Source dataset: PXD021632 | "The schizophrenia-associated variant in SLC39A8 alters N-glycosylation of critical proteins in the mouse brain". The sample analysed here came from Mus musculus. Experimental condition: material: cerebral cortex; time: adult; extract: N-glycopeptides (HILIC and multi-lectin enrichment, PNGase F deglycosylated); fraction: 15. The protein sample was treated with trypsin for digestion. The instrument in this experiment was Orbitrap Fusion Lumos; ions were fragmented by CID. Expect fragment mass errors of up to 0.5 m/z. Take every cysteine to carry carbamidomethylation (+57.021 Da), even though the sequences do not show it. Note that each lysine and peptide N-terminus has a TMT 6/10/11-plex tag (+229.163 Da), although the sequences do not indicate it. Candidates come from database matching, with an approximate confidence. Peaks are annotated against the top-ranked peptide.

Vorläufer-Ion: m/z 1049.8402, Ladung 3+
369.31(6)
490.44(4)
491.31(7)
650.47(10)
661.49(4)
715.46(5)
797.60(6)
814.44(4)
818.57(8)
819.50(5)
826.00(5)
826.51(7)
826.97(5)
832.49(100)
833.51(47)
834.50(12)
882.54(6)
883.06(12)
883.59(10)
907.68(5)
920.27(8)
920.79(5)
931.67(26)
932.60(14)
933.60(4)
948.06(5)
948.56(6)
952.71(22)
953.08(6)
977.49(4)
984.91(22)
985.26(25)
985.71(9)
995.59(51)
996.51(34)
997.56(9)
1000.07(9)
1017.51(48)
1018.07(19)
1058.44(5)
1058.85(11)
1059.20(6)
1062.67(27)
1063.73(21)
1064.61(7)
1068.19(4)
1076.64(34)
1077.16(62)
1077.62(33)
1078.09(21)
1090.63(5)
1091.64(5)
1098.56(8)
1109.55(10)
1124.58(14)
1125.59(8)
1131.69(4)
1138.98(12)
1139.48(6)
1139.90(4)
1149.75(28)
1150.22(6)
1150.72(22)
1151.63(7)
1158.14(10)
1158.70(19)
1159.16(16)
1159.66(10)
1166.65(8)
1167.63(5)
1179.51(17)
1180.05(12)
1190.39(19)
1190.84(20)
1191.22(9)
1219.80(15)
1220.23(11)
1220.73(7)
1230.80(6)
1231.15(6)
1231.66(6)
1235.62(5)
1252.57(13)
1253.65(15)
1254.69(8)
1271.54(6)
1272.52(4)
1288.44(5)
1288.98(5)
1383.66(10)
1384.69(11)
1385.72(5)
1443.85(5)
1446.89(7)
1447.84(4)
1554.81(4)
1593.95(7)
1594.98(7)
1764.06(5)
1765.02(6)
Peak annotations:
- 491.31: y4
- 832.49: y7
- 995.59: y8
- 1124.58: y9
- 1252.57: y10
- 1383.66: y11
- 907.68: y15²⁺
- 490.44: b2
- 650.47: b3
- 818.57: b5
- 931.67: b6
- 1062.67: b7
- 1149.75: b8
- 1446.89: b11
- 1593.95: b12
- 797.60: b12²⁺
- 826.00: b13²⁺
- 1764.06: b14
- 882.54: b14²⁺
- 948.06: b15²⁺
- 1076.64: b17²⁺
- 1158.14: b18²⁺
- 814.44: y7-H2O
- 977.49: y8-H2O
- 1235.62: y10-NH3
- 1131.69: b8-H2O
- 819.50: b5 iso1
- 833.51: y7 iso1
- 932.60: b6 iso1
- 996.51: y8 iso1
- 1063.73: b7 iso1
- 1125.59: y9 iso1
- 1447.84: b11 iso1
- 1594.98: b12 iso1
- 1765.02: b14 iso1
Hits:
* FLCPAIMSPSLFGLMQEYPDEQTSR with an M+1 precursor 70%
* FLCPAIMSPSLFGLMQ(deam)EYPDEQTSR 15%
The extra dalton could be deamidation or an isotope peak.